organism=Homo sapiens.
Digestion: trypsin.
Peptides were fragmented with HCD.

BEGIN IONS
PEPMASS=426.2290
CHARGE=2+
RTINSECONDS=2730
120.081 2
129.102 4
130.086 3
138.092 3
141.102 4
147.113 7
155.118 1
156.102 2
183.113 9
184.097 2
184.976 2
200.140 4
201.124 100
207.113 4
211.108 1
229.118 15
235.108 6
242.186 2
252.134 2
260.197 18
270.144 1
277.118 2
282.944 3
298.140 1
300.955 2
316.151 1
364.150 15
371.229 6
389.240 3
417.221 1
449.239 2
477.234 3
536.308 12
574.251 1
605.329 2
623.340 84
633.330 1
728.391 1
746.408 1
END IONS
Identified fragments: 201.124 is a(2), 623.340 is y(5), 260.197 is y(2), 229.118 is b(2), 364.150 is internal SFE, 536.308 is y(4), 147.113 is y(1), 235.108 is internal SF, 371.229 is y(3)-H2O, 207.113 is internal SF-CO, 129.102 is y(1)-H2O, 389.240 is y(3), 130.086 is y(1)-NH3, 477.234 is internal LSFE, 605.329 is y(5)-H2O, 120.081 is immonium F, 242.186 is y(2)-H2O, 277.118 is internal FE, 316.151 is b(3), 298.140 is b(3)-H2O, 417.221 is parent-H2O^2+, 211.108 is b(2)-H2O, 574.251 is b(5)-H2O
Proposed peptide: N(deam)LSFEIK
Match confidence: very strong, 99%
PTMs: deamidation on N1 | Theoretical neutral mass: 850.4436 Da | Intensity explained: 88% | Backbone bonds with an ion: 5 of 6 | Species: Homo sapiens | Residues the ladder does not order: N1-L2